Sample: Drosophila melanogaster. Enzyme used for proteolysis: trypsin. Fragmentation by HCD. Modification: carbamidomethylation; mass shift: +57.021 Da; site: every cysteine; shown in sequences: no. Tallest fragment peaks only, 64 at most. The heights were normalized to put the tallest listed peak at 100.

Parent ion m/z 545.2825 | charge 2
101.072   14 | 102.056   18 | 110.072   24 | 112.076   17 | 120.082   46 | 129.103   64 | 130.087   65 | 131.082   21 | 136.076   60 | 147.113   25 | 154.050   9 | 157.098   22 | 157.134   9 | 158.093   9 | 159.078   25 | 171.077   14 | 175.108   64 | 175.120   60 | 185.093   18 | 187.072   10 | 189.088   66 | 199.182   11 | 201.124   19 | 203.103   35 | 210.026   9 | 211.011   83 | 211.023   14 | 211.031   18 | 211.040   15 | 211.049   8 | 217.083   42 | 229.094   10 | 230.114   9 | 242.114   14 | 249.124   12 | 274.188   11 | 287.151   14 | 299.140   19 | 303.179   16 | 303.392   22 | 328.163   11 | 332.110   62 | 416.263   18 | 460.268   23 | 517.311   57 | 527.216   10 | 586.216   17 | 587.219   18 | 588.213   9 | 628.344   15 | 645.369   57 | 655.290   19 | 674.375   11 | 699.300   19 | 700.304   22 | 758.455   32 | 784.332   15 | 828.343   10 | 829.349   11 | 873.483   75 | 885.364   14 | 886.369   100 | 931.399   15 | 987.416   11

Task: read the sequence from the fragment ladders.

Precursor neutral mass is 1088.550 Da (m/z 545.2825, charge state 2+).

The y-ion series, read from the C-terminus, with a start of 19.018 (water plus a proton):
y1 175.120: +156.102 = R
y2 303.179: +128.059 = Q
y3 416.263: +113.084 = L/I
y4 517.311: +101.048 = T
y5 645.369: +128.058 = Q
y6 758.455: +113.086 = L/I
y7 873.483: +115.028 = D
Spacing between the final y ion and MH+: 216.07 = a gap consistent with D + T, or E + S

From the N-terminus, the b series, with one proton (1.007) as its origin:
b2 217.083: +216.076 = a gap consistent with D + T, or E + S
b3 332.110: +115.027 = D

So far the sequence reads (216.076 Da)DLQTLQR, with masses in place of the unread parts. Any L could be I.

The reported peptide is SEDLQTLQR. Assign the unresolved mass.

- SE: calculated 216.075, observed 216.076
Whole peptide: calculated 1088.546 Da, measured 1088.550.

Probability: 99%
Labelled peaks: 175.120 y1, 303.179 y2, 416.263 y3, 517.311 y4, 645.369 y5, 758.455 y6, 873.483 y7, 217.083 b2, 332.110 b3, 158.093 y1-NH3, 628.344 y5-NH3, 189.088 a2, 101.072 imm. Q, 102.056 imm. E